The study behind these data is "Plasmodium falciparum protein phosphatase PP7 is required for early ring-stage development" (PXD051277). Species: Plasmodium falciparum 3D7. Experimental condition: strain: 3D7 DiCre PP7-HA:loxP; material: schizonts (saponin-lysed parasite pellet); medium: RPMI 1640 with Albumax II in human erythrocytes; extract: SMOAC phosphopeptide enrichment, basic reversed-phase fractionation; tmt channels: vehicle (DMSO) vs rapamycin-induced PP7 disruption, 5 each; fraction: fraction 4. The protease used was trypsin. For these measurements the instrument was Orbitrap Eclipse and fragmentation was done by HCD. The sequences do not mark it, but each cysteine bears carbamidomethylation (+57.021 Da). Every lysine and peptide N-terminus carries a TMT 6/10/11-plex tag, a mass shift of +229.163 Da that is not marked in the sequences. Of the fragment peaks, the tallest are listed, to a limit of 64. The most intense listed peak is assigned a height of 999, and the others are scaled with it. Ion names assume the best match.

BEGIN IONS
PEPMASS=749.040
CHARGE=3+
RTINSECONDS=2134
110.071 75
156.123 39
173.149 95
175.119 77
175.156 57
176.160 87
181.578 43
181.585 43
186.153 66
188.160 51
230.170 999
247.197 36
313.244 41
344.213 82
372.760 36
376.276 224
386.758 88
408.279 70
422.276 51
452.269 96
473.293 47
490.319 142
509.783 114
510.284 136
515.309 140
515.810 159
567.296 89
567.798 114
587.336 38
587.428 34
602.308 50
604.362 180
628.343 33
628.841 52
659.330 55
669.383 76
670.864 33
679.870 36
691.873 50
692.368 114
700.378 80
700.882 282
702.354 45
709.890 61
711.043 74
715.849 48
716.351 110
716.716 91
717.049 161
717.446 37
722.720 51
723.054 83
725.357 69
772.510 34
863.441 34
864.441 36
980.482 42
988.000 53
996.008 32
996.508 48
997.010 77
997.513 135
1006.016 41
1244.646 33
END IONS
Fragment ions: y1 +K at 376.276 | y2 +N at 490.319 | y3 +N at 604.362 | y4 +I at 717.446 | b1 +N at 344.213 | b4++ +SKD at 452.269 | b5++ +D at 509.783 | b6++ +D at 567.296 | y2-NH3 at 473.293 | y3-NH3 at 587.336 | b9-H3PO4++ at 715.849 | intact tag at 230.170 | b5++ isotope at 510.284 | b6++ isotope at 567.798
ID: NSKDDDS(+79.97)NNINNK
Certainty: 99%
Calculated mass: 2244.0992 Da | Intensity explained: 40% | Bonds covered: 8 of 12 | Observed mass: 2244.098 Da | Order not fixed by the main ion series: S2-D4, S7-N9